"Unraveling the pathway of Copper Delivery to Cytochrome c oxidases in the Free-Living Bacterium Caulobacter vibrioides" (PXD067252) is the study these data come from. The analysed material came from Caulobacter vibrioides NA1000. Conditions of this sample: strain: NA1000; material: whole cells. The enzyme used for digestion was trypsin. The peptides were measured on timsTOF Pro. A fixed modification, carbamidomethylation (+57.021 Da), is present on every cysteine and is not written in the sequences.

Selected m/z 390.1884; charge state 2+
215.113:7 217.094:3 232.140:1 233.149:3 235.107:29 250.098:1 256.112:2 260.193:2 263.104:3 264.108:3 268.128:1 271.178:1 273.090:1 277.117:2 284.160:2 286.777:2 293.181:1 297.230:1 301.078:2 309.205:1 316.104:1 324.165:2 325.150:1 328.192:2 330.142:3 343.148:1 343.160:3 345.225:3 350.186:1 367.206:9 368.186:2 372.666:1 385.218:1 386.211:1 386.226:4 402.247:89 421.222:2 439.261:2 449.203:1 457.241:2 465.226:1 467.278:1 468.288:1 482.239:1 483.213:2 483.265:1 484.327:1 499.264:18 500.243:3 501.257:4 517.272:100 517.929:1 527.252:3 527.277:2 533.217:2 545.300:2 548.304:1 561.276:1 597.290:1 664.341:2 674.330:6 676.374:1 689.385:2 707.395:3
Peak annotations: {"517.27": "y5", "402.25": "y4", "235.11": "a2", "499.26": "y5-18", "215.11": "y2-17", "345.23": "y3", "263.10": "b2", "343.16": "internal DGLG", "500.24": "y5-17", "664.34": "y6", "324.17": "y6-17^2", "385.22": "y4-17", "232.14": "y2"}
Suggested sequence: DFDGLGR
Estimated probability: 99%
Mods: none
Chemical formula: C33H50N10O12
Theoretical neutral mass: 778.3610 Da
Mass error: +1.6 ppm
Share of listed intensity explained: 72%
Cleavages seen: 5 of 6
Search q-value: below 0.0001
Protein: 2-dehydro-3-deoxygluconokinase (CCNA_01563, A0A0H3C7R2)
Protein positions: 97-103